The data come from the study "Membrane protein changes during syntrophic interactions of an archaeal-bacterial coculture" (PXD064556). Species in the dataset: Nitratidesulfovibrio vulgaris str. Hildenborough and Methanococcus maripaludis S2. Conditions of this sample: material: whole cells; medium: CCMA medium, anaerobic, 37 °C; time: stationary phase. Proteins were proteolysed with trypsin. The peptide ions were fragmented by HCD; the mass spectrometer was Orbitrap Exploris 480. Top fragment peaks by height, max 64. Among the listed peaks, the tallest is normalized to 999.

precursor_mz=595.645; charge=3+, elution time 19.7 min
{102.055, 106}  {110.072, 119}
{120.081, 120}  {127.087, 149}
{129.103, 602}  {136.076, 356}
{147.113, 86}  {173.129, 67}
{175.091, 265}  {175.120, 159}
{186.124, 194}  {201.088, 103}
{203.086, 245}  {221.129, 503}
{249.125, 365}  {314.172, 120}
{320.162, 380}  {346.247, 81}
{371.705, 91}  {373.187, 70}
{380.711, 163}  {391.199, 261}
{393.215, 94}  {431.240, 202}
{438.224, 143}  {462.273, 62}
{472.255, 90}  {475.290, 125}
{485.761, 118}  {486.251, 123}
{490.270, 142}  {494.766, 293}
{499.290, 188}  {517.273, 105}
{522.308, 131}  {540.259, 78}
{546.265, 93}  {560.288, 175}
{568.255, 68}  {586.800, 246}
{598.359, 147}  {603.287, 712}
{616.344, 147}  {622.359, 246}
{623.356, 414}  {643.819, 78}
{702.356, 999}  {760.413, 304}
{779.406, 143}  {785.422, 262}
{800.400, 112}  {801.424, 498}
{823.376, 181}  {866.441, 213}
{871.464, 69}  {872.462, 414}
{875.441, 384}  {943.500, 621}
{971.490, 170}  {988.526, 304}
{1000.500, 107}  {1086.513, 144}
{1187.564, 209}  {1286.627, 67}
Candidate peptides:
* GKAEIVTDGEYFEKAK: firm, 99%
Mods: none; Formula: C80H125N19O27; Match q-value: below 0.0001; Organism: Methanococcus maripaludis
Peak identities:
{102.055, 106} [immonium E]  {110.072, 119} [?]
{120.081, 120} [immonium F]  {127.087, 149} [?]
{129.103, 602} [y1-H2O+]  {136.076, 356} [immonium Y]
{147.113, 86} [y1+]  {173.129, 67} [?]
{175.091, 265} [?]  {175.120, 159} [?]
{186.124, 194} [b2+]  {201.088, 103} [?]
{203.086, 245} [?]  {221.129, 503} [?]
{249.125, 365} [?]  {314.172, 120} [int(AEI)]
{320.162, 380} [?]  {346.247, 81} [y3+]
{371.705, 91} [?]  {373.187, 70} [?]
{380.711, 163} [?]  {391.199, 261} [?]
{393.215, 94} [y6++]  {431.240, 202} [?]
{438.224, 143} [?]  {462.273, 62} [?]
{472.255, 90} [?]  {475.290, 125} [y4+]
{485.761, 118} [?]  {486.251, 123} [y8++]
{490.270, 142} [?]  {494.766, 293} [?]
{499.290, 188} [b5+]  {517.273, 105} [?]
{522.308, 131} [?]  {540.259, 78} [?]
{546.265, 93} [?]  {560.288, 175} [?]
{568.255, 68} [?]  {586.800, 246} [?]
{598.359, 147} [b6+]  {603.287, 712} [?]
{616.344, 147} [?]  {622.359, 246} [y5+]
{623.356, 414} [?]  {643.819, 78} [y11++]
{702.356, 999} [?]  {760.413, 304} [?]
{779.406, 143} [?]  {785.422, 262} [y6+]
{800.400, 112} [y14++]  {801.424, 498} [?]
{823.376, 181} [?]  {866.441, 213} [?]
{871.464, 69} [b9+]  {872.462, 414} [?]
{875.441, 384} [?]  {943.500, 621} [?]
{971.490, 170} [y8+]  {988.526, 304} [?]
{1000.500, 107} [b10+]  {1086.513, 144} [y9+]
{1187.564, 209} [y10+]  {1286.627, 67} [y11+]
Probably co-isolated: AMLDHTALYR, charge 2, m/z 595.81; its peaks: 175.120 -> y1+; 203.086 -> b2+; 522.308 -> y4+; 568.255 -> b5+; 623.356 -> y5+; 760.413 -> y6+; 875.441 -> y7+; 988.526 -> y8+